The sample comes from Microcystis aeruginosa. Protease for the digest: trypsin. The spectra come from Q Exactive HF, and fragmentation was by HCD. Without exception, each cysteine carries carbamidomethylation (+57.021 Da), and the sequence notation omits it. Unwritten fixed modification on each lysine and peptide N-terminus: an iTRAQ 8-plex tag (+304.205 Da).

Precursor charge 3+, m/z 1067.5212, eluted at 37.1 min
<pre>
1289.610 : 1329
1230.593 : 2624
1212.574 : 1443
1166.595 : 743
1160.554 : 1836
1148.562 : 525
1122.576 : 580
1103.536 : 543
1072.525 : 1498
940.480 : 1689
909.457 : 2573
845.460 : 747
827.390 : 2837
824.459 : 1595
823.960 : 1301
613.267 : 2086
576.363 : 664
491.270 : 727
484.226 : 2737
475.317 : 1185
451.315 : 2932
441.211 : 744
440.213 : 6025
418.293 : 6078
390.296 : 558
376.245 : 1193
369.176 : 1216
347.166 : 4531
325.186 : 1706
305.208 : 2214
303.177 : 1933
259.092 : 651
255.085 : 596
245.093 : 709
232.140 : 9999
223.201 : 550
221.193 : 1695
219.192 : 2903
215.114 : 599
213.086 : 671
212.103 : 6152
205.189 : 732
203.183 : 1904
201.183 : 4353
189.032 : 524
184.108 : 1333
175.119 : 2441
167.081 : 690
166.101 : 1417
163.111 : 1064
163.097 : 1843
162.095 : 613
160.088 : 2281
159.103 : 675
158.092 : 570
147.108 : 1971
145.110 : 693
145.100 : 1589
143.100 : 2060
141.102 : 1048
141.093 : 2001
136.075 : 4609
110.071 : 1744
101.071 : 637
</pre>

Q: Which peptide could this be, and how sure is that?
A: LGTM[Oxidation]GEYGTPNIDIEEGYITIEHN[Deamidated]GR
Estimated probability: 0.99

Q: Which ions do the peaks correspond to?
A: 110.071 -> immonium H | 136.075 -> immonium Y | 158.092 -> y1-NH3 | 175.119 -> y1 | 184.108 -> internal-PN-CO | 212.103 -> internal-PN | 215.114 -> y2-NH3 | 232.140 -> y2 | 259.092 -> internal-EE | 325.186 -> internal-PNI | 347.166 -> y3 | 390.296 -> a1 | 418.293 -> b1 | 440.213 -> internal-PNID | 475.317 -> b2 | 484.226 -> y4 | 576.363 -> b3 | 613.267 -> y5 | 827.390 -> y7 | 845.460 -> b6-CH4SO | 909.457 -> b6 | 940.480 -> y8 | 1072.525 -> b7 | 1103.536 -> y9 | 1160.554 -> y10 | 1166.595 -> b9-CH4SO | 1212.574 -> b9-H2O | 1230.593 -> b9 | 1289.610 -> y11

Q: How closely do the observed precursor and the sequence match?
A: The m/z calculates to 1067.5168, so the error is +4.1 ppm.